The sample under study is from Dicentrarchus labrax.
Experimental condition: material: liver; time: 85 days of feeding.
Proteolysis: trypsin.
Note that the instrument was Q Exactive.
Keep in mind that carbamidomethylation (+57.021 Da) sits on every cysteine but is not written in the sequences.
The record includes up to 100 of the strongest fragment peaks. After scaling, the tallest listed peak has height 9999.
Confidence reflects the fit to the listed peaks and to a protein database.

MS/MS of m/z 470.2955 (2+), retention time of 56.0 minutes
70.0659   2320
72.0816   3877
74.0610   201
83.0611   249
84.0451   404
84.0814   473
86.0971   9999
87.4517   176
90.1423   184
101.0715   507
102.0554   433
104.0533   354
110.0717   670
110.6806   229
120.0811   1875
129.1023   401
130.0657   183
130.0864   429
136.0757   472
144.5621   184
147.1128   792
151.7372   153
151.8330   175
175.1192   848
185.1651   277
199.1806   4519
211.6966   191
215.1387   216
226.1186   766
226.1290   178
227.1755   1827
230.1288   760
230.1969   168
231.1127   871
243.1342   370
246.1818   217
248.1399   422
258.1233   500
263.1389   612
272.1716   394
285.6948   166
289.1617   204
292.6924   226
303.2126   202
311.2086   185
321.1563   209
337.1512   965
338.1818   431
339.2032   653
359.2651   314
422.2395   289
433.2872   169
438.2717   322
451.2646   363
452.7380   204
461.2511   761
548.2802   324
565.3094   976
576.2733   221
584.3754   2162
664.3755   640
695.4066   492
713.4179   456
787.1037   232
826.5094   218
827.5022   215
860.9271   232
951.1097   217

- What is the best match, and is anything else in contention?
  LLEPQIVK
ID confidence: secure, 98%
Alternatives: none

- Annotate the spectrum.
  immonium P = 70.0659, immonium V = 72.0816, immonium E-H2O = 84.0451, immonium K-NH3 = 84.0814, immonium L/I = 86.0971, immonium Q = 101.0715, immonium E = 102.0554, y(1)-H2O = 129.1023, y(1)-NH3 = 130.0864, y(1) = 147.1128, a(2) = 199.1806, int. LE-CO = 215.1387, int. PQ = 226.1186, b(2) = 227.1755, int. LE = 243.1342, y(2) = 246.1818, y(5)++ = 292.6924, int. PQI = 339.2032, y(3) = 359.2651, int. PQIV = 438.2717, y(5) = 584.3754, y(6)-H2O = 695.4066, y(6) = 713.4179, y(7) = 826.5094

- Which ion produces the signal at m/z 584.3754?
  The ion y(5) gives the peak at m/z 584.3754; it corresponds to the last 5 residues (PQIVK), charge 1+.

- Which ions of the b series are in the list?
  b2.